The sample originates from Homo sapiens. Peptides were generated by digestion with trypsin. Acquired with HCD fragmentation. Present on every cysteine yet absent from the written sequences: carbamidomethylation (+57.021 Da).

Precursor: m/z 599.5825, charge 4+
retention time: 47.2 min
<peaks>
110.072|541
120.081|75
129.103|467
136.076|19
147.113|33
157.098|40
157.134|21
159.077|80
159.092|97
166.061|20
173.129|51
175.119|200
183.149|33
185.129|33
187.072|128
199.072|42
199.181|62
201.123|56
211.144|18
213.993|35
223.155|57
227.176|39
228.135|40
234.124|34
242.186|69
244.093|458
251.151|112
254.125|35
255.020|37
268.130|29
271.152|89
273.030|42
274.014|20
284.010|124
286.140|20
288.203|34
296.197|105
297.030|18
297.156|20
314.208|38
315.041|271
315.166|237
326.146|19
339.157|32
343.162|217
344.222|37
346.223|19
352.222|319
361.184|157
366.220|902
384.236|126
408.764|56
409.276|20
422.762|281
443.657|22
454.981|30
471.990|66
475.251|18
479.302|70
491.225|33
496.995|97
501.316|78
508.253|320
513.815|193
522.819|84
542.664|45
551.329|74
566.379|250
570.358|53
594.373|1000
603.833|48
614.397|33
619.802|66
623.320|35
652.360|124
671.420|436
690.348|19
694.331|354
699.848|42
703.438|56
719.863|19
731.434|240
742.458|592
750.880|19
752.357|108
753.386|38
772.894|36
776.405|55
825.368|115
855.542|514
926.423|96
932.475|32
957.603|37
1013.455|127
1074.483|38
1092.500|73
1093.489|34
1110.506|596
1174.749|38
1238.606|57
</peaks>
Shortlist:
#1 NRIPLHIISIKPSTMWFGER (99%)
PTMs: none
Theoretical neutral mass: 2394.2994 Da
Bond coverage: 16 of 19
Observed mass: 2394.301 Da
Residues the ladder does not order: N1-R2, P4-L5, G18-E19
Marked peaks: imm H at 110.072, imm F at 120.081, internal GE-CO at 159.077, imm W at 159.092, internal IS-CO at 173.129, y1 at 175.119, internal IP-CO at 183.149, internal GE at 187.072, internal II-CO at 199.181, internal IS at 201.123, internal IP at 211.144, internal LH-CO at 223.155, internal II at 227.176, internal IK at 242.186, internal LH at 251.151, b2-NH3 at 254.125, internal PST-H2O at 268.130, b2 at 271.152, internal PST at 286.140, internal IIS-H2O at 296.197, internal IIS at 314.208, y5-NH3²⁺ at 339.157, y3 at 361.184, b6²⁺ at 366.220, b3 at 384.236, b7²⁺ at 422.762, b8²⁺ at 479.302, y4-NH3 at 491.225, y4 at 508.253, b9-H2O²⁺ at 513.815, b9²⁺ at 522.819, a5 at 566.379, b10-H2O²⁺ at 570.358, b5 at 594.373, y10²⁺ at 619.802, y5 at 694.331, a6 at 703.438, y12²⁺ at 719.863, b6 at 731.434, y13²⁺ at 776.405, y6 at 825.368, y7 at 926.423, b8 at 957.603, y8 at 1013.455, y9-H2O at 1092.500, y9-NH3 at 1093.489, y9 at 1110.506, y10 at 1238.606